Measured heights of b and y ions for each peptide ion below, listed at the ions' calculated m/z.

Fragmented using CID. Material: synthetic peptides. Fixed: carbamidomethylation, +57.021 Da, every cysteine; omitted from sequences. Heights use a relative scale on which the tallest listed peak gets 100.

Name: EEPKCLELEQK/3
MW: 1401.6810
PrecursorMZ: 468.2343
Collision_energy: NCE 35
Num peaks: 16
147.1128 3 y1
259.0925 25 b2
275.1714 6 y2
323.6740 5 y5++
356.1452 37 b3
380.2160 4 y6++
404.2140 25 y3
443.7024 3 b7++
460.2313 4 y7++
500.2444 5 b8++
517.2980 100 y4
524.2788 8 y8++
564.7657 4 b9++
572.8052 91 y9++
628.7950 9 b10++
646.3406 27 y5

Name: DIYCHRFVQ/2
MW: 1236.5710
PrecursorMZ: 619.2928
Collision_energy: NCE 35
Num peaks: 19
229.1183 4 b2
246.1448 4 y2
343.6903 2 y5++
392.1816 5 b3
393.2133 2 y3
423.1898 13 b6++
496.7240 41 b7++
505.2373 65 y7++
546.2582 100 b8++
549.3143 22 y4
552.2123 4 b4
561.7793 36 y8++
686.3733 32 y5
689.2712 6 b5
845.3723 10 b6
846.4039 32 y6
992.4407 10 b7
1009.4672 16 y7
1091.5092 20 b8

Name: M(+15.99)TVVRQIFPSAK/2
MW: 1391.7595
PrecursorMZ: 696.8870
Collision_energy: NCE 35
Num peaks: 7
402.2347 58 y4
549.3031 21 y5
623.3693 5 y11++
844.4709 26 b7
991.5394 100 b8
1175.6241 11 b10
1246.6613 21 b11

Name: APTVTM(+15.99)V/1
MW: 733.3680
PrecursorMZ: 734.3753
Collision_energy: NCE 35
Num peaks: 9
265.1216 16 y2
270.1448 9 b3
366.1693 94 y3
369.2133 28 b4
465.2378 25 y4
470.2609 62 b5
566.2854 19 y5
617.2963 100 b6
663.3382 24 y6

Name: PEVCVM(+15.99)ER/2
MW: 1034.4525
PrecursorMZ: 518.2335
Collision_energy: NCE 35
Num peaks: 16
175.1190 3 y1
227.1026 57 b2
304.1616 4 y2
326.1711 23 b3
355.6516 2 y5++
405.1859 5 y6++
451.1969 17 y3
469.7072 1 y7++
486.2017 100 b4
550.2654 18 y4
585.2701 6 b5
710.2960 64 y5
732.3055 2 b6
809.3644 99 y6
861.3481 4 b7
938.4070 17 y7

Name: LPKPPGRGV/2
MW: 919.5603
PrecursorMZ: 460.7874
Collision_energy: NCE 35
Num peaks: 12
211.1441 8 b2
291.6715 24 y6++
339.2391 21 b3
355.7190 60 y7++
373.7372 2 b7++
388.2303 2 y4
402.2480 6 b8++
404.2454 23 y8++
436.2918 1 b4
485.2831 11 y5
582.3358 100 y6
710.4308 11 y7

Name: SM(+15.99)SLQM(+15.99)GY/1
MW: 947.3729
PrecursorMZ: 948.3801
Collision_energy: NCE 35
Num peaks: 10
322.1067 4 b3
386.1380 16 y3
435.1908 8 b4
514.1966 52 y4
563.2494 31 b5
627.2807 21 y5
710.2848 54 b6
714.3127 76 y6
767.3062 100 b7
861.3481 1 y7

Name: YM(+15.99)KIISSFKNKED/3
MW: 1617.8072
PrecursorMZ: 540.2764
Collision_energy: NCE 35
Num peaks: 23
263.0874 3 y2
311.1060 8 b2
317.1638 3 y5++
391.1823 8 y3
434.2140 8 y7++
439.2010 5 b3
477.7300 16 y8++
493.7544 5 b8++
505.2253 16 y4
534.2720 16 y9++
552.2850 5 b4
590.8140 26 y10++
614.8234 3 b10++
633.3203 11 y5
654.8615 100 y11++
665.3691 5 b5
678.8708 16 b11++
728.3792 13 y12++
743.3922 18 b12++
752.4011 5 b6
780.3887 3 y6
867.4207 5 y7
954.4527 5 y8

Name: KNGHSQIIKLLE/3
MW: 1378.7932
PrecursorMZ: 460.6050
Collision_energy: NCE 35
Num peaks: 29
148.0604 20 y1
219.1164 6 b4++
261.1445 18 y2
262.6324 12 b5++
300.1666 4 b3
308.2074 2 y5++
326.6617 27 b6++
364.7495 8 y6++
374.2286 24 y3
383.2037 33 b7++
428.7787 4 y7++
437.2256 29 b4
439.7458 14 b8++
472.2948 4 y8++
502.3235 14 y4
503.7932 8 b9++
524.2576 8 b5
540.8242 6 y9++
560.3353 20 b10++
569.3350 12 y10++
615.4076 61 y5
616.8773 65 b11++
626.3564 100 y11++
652.3162 6 b6
728.4916 45 y6
765.4002 4 b7
856.5502 4 y7
878.4843 8 b8
943.5823 2 y8

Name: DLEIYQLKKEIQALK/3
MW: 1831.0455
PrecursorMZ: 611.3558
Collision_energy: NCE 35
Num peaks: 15
229.1183 6 b2
358.1609 6 b3
415.2607 3 y7++
471.2449 2 b4
479.3082 1 y8++
535.8502 6 y9++
572.3766 2 y5
599.8795 4 y10++
681.4112 31 y11++
701.4192 4 y6
737.9532 46 y12++
802.4745 100 y13++
829.5142 3 y7
843.4772 2 b14++
875.4509 1 b7